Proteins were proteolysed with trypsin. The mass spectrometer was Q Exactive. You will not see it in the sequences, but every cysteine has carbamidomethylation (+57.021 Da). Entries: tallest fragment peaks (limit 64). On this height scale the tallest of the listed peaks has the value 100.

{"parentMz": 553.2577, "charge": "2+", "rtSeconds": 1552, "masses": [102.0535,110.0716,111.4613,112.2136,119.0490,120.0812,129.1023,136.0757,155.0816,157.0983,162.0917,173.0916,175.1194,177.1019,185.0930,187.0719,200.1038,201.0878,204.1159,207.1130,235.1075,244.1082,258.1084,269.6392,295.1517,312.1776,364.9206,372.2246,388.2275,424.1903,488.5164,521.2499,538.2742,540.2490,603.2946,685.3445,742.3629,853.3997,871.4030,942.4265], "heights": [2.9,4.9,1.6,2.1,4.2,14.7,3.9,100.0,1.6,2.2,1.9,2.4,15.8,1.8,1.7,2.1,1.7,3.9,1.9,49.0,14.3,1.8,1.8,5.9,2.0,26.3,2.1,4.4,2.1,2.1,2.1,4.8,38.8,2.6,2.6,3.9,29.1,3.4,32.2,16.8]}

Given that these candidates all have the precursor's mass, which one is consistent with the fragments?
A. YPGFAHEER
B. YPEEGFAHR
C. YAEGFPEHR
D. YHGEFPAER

Best fit: C

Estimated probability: 0.99
Marked peaks: {"102.0535": "imm(E)", "110.0716": "imm(H)", "120.0812": "imm(F)", "136.0757": "imm(Y)", "173.0916": "int. AE-CO", "175.1194": "y1", "187.0719": "int. EG", "201.0878": "int. AE", "207.1130": "a2", "235.1075": "b2", "258.1084": "int. AEG", "269.6392": "y4 2+", "295.1517": "y2-NH3", "312.1776": "y2", "424.1903": "y3-NH3", "521.2499": "y4-NH3", "538.2742": "y4", "685.3445": "y5", "742.3629": "y6", "853.3997": "y7-H2O", "871.4030": "y7", "942.4265": "y8"}